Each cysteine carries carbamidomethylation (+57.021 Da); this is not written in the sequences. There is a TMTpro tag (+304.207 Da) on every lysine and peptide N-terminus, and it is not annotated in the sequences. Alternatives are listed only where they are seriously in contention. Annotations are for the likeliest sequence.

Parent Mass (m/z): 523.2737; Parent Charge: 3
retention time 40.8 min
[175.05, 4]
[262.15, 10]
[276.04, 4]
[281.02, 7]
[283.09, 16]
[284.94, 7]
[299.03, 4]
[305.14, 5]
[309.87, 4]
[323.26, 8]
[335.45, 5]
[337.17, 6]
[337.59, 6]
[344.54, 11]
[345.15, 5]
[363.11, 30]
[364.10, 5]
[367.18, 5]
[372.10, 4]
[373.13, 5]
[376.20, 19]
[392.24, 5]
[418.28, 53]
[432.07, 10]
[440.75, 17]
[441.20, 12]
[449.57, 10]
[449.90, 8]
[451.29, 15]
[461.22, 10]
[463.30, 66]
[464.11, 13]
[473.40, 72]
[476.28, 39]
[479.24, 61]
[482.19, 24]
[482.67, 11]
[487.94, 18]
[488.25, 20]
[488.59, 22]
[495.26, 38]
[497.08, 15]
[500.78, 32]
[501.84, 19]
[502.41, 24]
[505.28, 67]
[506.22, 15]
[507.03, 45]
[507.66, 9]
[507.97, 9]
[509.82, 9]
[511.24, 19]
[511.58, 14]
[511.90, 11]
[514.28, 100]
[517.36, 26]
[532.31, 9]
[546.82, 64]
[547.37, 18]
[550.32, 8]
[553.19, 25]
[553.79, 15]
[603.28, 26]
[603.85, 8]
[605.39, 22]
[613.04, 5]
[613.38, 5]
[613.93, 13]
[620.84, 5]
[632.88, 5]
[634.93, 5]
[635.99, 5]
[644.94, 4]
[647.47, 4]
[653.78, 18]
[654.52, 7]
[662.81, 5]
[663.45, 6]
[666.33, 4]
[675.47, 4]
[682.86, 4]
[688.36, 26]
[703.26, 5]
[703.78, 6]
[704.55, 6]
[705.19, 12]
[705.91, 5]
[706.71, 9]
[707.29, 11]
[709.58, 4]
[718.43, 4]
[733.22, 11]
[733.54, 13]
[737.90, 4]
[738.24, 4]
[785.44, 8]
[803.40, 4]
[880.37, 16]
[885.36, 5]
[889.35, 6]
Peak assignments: y1 +R at 175.05, y2 +S at 262.15, y3 +T at 363.11, y4 +I at 476.28, y5 +E at 605.39, y6 2+ +Q at 367.18, y7 +M(+15.99) at 880.37, y7 2+ at 440.75, y9 2+ +PQ at 553.19, b1 +S at 392.24, b2 +A at 463.30, b4 +PQ at 688.36, b5 2+ +M(+15.99) at 418.28, b6 2+ +Q at 482.19, b7 2+ +E at 546.82, b8 2+ +I at 603.28, b9 2+ +T at 653.78, y3-H2O at 345.15, b6-H2O 2+ at 473.40, a3 at 532.31, prec-H2O 3+ at 517.36, y3 isotope at 364.10, b2 isotope at 464.11
Proposed peptide: SAPQM(+15.99)QEITSR
Confidence: almost certain, 99%
Calculated monoisotopic mass: 1566.7996 Da
Explained intensity: 37%
Precursor neutral mass: 1566.799 Da

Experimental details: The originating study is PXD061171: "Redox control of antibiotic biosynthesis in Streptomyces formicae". Organism of origin: Streptomyces formicae. Sample conditions: material: whole-cell biomass; medium: SFM agar; time: 5 days growth. Protein digestion was performed with trypsin. Instrument = Orbitrap Eclipse; fragmentation = CID. Fragment m/z values are accurate only to about 0.5.